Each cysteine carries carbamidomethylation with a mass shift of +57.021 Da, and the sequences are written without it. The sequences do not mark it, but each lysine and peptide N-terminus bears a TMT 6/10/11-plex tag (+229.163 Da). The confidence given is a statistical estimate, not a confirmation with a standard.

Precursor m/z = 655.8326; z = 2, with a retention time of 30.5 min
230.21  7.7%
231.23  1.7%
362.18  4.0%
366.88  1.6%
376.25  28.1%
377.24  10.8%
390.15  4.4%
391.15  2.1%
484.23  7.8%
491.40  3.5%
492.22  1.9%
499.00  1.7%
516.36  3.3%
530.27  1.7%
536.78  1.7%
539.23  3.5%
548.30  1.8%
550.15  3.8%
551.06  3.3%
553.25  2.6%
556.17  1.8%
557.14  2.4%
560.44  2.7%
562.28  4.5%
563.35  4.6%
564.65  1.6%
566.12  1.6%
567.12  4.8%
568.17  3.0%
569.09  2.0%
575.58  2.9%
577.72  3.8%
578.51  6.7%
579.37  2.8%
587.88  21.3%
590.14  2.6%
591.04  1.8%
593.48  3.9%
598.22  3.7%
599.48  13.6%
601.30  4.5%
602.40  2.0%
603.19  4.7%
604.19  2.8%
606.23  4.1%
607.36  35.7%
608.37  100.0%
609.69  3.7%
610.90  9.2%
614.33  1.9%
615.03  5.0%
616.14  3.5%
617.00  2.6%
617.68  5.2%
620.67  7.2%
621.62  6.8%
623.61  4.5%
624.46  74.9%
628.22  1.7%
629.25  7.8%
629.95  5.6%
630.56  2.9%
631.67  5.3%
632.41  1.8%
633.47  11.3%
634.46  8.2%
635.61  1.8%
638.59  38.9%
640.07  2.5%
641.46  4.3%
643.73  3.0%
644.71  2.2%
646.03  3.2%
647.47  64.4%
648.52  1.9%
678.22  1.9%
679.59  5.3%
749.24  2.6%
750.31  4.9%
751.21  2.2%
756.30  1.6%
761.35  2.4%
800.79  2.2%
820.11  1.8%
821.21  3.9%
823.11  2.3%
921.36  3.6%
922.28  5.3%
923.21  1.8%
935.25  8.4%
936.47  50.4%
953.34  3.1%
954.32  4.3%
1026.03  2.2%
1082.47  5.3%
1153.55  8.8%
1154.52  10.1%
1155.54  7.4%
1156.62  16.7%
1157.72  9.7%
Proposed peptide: CCQAADK
Confidence: 70%
Precursor neutral mass: 1309.651 Da
Fragment ions: y1 at 376.25, y2 at 491.40, y3 at 562.28, y4 at 633.47, y5 at 761.35, y6 at 921.36, b1 at 390.15, b2 at 550.15, b4 at 749.24, b6 at 935.25, a1 at 362.18

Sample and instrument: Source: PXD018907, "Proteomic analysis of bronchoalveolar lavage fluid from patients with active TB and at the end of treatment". The sample under study is from Homo sapiens. Recorded for this sample: material: bronchoalveolar lavage fluid supernatant; mixed groups: active TB pretreatment and end of treatment in one TMT set; extract: albumin and IgG depleted, C18 StageTip fractionated peptides; fraction: fraction 2. Digested with trypsin. Precursors were fragmented using CID; instrument: Orbitrap Fusion Lumos. Fragment masses are of low resolution, good to about 0.5 m/z.